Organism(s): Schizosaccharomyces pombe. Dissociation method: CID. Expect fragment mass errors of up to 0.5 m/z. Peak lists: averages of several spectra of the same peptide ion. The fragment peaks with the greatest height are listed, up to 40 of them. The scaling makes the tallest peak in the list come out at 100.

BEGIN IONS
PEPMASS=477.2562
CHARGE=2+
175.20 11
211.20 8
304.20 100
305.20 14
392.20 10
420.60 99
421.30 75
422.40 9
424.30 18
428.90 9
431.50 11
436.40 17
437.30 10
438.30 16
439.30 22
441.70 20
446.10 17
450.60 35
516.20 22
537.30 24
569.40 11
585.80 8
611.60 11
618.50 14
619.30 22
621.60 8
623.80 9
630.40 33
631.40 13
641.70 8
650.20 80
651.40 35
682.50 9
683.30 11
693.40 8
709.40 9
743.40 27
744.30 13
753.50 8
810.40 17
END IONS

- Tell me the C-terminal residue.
  Arginine, R.

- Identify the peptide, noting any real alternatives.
  IPINPDER (99%)

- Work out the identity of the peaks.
  m/z 175.20: y1
m/z 304.20: y2
m/z 516.20: y4
m/z 630.40: y5
m/z 743.40: y6
m/z 420.60: y7 2+
m/z 211.20: b2
m/z 438.30: b4
m/z 631.40: y5 M+1
m/z 744.30: y6 M+1